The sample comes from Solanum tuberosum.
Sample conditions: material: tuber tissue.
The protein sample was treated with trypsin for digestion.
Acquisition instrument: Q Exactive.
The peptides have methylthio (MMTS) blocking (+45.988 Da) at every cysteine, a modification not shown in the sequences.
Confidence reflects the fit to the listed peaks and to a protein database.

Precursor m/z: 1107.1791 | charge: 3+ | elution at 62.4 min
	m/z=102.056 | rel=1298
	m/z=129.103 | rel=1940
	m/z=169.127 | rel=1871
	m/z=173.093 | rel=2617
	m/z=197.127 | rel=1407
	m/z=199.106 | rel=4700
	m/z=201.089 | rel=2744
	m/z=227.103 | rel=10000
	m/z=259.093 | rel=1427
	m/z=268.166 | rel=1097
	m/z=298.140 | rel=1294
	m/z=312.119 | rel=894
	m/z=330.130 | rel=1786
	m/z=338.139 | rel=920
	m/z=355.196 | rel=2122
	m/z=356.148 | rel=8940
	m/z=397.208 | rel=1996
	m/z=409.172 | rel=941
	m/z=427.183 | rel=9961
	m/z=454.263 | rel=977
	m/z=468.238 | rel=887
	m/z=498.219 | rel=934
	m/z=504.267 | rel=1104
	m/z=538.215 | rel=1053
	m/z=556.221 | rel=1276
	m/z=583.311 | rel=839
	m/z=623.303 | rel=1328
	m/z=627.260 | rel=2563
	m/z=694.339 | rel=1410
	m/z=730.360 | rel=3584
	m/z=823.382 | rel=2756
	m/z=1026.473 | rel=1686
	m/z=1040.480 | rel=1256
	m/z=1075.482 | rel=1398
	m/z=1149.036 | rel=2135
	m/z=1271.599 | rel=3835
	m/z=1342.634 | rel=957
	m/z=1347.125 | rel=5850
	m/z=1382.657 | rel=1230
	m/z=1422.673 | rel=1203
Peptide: AEPEEAPVAEPEAEKAEEAAPVSEEPEKVEE, probable
Modifications: none
Chemical formula: C141H219N33O59
Calculated monoisotopic mass: 3318.5151 Da
Error: +0.1 ppm
Explained intensity: 89%
Bond coverage: 12 of 30
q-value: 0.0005
Protein: Induced stolen tip protein TUB8-like (KY290_006860, A0ABQ7W3Y8)
Species: Solanum tuberosum
Measured neutral mass: 3318.515 Da
Peak identities: 102.056: immonium E, 173.093: a2, 197.127: int(PV), 199.106: int(EP-CO), 201.089: b2, 227.103: int(EP), 259.093: y2-H2O, 268.166: int(APV), 298.140: b3, 312.119: int(EEA-H2O), 330.130: int(EEA), 355.196: int(PEK), 356.148: int(EPE), 397.208: int(EAPV), 409.172: b4-H2O, 427.183: b4, 454.263: int(PEKV), 504.267: y4, 538.215: b5-H2O, 556.221: b5, 583.311: int(PEKVE), 623.303: int(PEEAPV), 627.260: b6, 730.360: y6, 823.382: b8, 1040.480: y29³⁺, 1075.482: y9, 1149.036: y21²⁺, 1271.599: y11, 1342.634: y12, 1347.125: y25²⁺, 1382.657: y26²⁺